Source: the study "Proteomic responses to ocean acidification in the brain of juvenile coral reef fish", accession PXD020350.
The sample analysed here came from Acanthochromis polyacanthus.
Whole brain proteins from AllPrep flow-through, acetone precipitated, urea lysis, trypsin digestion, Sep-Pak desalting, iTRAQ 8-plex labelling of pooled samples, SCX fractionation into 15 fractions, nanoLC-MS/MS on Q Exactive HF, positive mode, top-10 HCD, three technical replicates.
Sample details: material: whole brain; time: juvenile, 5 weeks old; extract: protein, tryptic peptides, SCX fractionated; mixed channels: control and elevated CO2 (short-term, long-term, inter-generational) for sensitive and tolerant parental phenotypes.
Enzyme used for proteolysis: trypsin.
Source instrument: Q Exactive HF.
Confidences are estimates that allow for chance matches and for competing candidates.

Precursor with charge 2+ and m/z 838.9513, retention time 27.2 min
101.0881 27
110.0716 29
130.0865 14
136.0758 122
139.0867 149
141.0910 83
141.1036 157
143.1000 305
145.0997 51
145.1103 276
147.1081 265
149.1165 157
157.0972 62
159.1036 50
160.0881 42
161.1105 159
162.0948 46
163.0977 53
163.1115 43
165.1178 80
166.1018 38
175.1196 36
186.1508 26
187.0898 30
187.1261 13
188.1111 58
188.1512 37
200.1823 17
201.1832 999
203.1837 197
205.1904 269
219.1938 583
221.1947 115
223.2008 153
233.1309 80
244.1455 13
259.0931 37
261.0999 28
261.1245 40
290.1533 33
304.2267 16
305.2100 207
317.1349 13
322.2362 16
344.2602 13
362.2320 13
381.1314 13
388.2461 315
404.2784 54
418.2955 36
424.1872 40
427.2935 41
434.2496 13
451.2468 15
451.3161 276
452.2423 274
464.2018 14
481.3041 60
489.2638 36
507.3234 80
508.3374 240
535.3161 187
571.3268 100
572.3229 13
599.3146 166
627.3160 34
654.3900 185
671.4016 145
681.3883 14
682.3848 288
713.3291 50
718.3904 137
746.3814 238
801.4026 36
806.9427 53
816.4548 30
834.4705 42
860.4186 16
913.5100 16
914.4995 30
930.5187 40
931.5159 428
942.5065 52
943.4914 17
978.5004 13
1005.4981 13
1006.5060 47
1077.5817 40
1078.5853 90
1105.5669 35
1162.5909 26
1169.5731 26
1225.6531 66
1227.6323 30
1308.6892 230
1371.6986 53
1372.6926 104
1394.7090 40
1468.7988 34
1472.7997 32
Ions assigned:
Y immonium	136.0758
cleaved tag	305.2100
int PYY	424.1872
y1	451.3161
b1	452.2423
y2	508.3374
b2-64	535.3161
a2	571.3268
b2	599.3146
y3	671.4016
b3-64	682.3848
a3	718.3904
b3	746.3814
y4-18	816.4548
y4	834.4705
y5-17	914.4995
y5	931.5159
b5-64	942.5065
a5	978.5004
b5	1006.5060
y6	1078.5853
b6-64	1105.5669
b7-64	1162.5909
b6	1169.5731
y7	1225.6531
Match: (+304.21)-M(+15.99)FFPYYGK(+304.21)
Est. probability: 98%
Modified residues: an iTRAQ 8-plex tag on the N-terminus, oxidation on M1 and an iTRAQ 8-plex tag on K8 | Precursor error: -0.8 ppm | Share of listed intensity explained: 33% | From protein: Sodium/potassium-transporting ATPase subunit beta (A0A3Q1EAW8) | Location: 302-309 | Organism: Acanthochromis polyacanthus | Neutral mass: 1675.888 Da | Order not shown by the fragments: none